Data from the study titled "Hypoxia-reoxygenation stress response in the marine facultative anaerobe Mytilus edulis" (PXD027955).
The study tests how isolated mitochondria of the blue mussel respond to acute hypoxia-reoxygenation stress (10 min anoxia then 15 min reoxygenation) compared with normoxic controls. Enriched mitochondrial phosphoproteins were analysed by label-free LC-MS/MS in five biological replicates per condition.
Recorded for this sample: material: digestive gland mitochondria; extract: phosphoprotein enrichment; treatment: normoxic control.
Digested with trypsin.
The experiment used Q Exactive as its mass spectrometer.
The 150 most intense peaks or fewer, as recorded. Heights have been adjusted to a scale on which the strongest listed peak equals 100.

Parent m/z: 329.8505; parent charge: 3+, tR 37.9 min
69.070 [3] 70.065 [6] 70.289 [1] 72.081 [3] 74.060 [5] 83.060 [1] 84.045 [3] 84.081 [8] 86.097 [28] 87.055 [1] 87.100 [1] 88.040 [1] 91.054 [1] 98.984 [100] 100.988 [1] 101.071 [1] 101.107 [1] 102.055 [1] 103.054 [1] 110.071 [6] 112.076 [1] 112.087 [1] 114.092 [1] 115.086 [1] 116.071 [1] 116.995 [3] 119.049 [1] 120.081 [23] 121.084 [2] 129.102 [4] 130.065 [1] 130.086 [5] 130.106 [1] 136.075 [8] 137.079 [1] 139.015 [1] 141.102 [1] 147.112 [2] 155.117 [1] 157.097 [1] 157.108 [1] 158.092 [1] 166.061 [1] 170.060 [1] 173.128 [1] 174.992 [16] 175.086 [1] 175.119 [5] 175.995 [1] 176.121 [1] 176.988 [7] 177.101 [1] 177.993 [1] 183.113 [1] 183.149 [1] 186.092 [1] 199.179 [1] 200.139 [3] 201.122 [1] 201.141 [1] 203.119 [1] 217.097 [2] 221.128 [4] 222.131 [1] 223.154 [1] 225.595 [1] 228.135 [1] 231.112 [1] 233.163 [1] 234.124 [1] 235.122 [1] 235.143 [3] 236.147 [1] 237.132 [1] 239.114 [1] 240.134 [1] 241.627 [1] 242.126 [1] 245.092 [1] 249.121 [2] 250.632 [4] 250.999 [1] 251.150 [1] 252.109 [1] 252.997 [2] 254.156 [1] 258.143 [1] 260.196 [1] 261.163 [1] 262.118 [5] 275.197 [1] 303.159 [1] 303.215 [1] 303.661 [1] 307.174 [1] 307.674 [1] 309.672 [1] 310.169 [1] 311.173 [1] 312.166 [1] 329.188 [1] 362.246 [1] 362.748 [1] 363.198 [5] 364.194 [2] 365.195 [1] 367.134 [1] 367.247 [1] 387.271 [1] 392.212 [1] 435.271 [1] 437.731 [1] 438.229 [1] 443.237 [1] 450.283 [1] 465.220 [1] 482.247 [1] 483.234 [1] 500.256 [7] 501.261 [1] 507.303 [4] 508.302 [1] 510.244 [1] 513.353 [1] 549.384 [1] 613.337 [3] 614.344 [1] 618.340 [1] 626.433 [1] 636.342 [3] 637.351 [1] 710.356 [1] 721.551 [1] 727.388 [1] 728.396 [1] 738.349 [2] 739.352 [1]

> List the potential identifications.
#1 IFNIHTSR - 0.99

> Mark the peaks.
74.06 (imm T), 86.10 (imm L/I), 87.06 (imm N), 87.10 (imm L/I M+1), 110.07 (imm H), 112.09 (imm R-NH3), 120.08 (imm F), 121.08 (imm F M+1), 157.11 (y1-H2O), 158.09 (y1-NH3), 175.12 (y1), 176.12 (y1 M+1), 233.16 (a2), 241.63 (y4-H2O²⁺), 242.13 (y4-H2O²⁺ M+1), 250.63 (y4²⁺), 261.16 (b2), 307.17 (y5²⁺), 307.67 (y5²⁺ M+1), 363.20 (y3), 364.19 (y6²⁺), 365.20 (internal-NIH), 437.73 (y7²⁺), 438.23 (y7²⁺ M+1), 482.25 (y4-H2O), 483.23 (y4-NH3), 500.26 (y4), 501.26 (y4 M+1), 613.34 (y5), 614.34 (y5 M+1), 710.36 (y6-NH3), 727.39 (y6), 728.40 (y6 M+1)

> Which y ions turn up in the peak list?
y1, y3, y4, y5, y6 and y7.

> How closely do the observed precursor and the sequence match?
The calculated m/z comes out at 329.8505, for an error of -0.1 ppm.